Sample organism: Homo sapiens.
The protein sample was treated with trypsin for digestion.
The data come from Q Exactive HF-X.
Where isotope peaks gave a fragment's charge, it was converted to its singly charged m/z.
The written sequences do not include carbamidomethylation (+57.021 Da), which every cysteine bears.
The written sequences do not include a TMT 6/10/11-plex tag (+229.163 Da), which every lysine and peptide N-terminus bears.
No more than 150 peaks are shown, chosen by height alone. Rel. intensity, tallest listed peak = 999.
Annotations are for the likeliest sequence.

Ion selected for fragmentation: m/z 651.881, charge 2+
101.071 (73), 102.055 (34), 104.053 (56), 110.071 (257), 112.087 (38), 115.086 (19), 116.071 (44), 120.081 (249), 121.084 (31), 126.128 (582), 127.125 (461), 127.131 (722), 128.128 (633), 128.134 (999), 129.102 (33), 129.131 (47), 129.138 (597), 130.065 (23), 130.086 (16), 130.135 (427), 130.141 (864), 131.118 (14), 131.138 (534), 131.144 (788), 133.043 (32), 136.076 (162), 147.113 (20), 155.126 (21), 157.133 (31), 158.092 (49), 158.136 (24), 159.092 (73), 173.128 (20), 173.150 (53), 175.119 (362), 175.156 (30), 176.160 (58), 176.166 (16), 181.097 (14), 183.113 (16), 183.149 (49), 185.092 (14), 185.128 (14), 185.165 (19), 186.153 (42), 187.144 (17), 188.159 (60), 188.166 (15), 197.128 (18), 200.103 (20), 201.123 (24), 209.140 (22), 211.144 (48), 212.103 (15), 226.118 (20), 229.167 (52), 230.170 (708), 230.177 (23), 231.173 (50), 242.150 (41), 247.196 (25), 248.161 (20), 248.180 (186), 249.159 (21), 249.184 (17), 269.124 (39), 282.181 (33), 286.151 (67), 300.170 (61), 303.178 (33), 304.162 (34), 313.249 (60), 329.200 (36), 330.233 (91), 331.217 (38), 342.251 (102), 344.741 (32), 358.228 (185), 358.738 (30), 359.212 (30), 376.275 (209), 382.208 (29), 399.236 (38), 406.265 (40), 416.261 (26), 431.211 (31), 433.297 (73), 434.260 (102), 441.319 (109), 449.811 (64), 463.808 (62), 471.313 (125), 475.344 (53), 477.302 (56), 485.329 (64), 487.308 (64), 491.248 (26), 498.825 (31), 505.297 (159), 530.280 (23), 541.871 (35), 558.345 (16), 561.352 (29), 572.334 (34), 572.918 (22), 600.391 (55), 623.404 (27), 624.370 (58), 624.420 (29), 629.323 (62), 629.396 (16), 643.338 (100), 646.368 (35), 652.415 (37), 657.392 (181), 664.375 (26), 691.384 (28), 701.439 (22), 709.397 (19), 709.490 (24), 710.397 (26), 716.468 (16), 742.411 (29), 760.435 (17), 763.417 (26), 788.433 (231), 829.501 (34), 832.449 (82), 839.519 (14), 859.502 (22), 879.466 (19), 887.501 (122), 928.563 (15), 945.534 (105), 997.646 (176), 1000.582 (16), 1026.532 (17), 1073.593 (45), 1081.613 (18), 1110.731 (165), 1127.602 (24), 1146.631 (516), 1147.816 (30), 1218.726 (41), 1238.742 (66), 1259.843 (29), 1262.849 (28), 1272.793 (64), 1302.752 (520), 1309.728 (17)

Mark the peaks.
{"101.071": "imm. Q", "104.053": "imm. M", "112.087": "imm. R-NH3", "126.128": "reporter ion", "127.125": "reporter ion", "127.131": "reporter ion", "128.128": "reporter ion", "128.134": "reporter ion", "129.131": "reporter ion", "129.138": "reporter ion", "130.135": "reporter ion", "130.141": "reporter ion", "131.138": "reporter ion", "131.144": "reporter ion", "158.092": "y1-NH3", "159.092": "imm. W", "175.119": "y1", "230.170": "cleaved tag", "231.173": "cleaved tag M+1", "286.151": "y2-NH3", "303.178": "y2", "330.233": "a1", "358.228": "b1", "399.236": "y3-NH3", "416.261": "y3", "431.211": "internal-LWM", "471.313": "b2", "530.280": "internal-LWMV", "629.396": "a3", "646.368": "y5", "657.392": "b3", "760.435": "a4", "788.433": "b4", "832.449": "y6", "859.502": "a5", "887.501": "b5", "945.534": "y7", "1000.582": "b6", "1302.752": "parent"}

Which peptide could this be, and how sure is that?
QLWMVLQR
Probability: 99%

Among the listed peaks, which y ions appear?
y1, y2, y3, y5, y6 and y7.

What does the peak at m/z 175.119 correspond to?
The peak at m/z 175.119 comes from y1, that is, the last residue (R), charge 1+.

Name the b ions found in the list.
b1, b2, b3, b4, b5 and b6.

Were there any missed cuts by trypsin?
No missed cleavages.